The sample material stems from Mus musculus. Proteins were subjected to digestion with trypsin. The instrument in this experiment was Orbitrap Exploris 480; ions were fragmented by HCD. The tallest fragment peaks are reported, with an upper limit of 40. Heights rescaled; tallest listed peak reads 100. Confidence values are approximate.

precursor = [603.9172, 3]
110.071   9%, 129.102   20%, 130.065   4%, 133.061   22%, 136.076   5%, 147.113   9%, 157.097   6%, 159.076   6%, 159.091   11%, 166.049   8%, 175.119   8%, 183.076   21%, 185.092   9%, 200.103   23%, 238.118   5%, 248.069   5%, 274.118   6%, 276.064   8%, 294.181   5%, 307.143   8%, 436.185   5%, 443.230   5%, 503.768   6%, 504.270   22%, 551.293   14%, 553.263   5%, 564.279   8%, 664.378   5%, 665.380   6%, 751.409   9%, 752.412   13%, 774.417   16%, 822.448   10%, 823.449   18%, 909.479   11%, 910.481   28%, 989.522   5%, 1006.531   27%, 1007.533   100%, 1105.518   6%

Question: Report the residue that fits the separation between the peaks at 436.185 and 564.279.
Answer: They sit 128.094 apart, and that matches lysine (K) (residue mass 128.095).

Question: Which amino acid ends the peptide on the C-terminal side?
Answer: Lysine (K).

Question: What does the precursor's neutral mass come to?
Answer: Take the m/z, subtract 1.00728, multiply what remains by 3, and you get 1808.730 Da.

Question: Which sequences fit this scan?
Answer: DC(cam)QDWSDEPIKEC(cam)K
Assignment confidence: 99%

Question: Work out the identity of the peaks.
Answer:
129.102  y1-H2O
147.113  y1
159.091  imm. W
248.069  a2
276.064  b2
307.143  y2
436.185  y3
443.230  y7-H2O^2
553.263  y9^2
564.279  y4
774.417  y6
1105.518  y9
Probably mixed in: AQPSASLGVGYR (2+), giving y1 175.119, b2 200.103, y5 551.293, y6 664.378, y7 751.409, y8 822.448, y9 909.479, y10 1006.531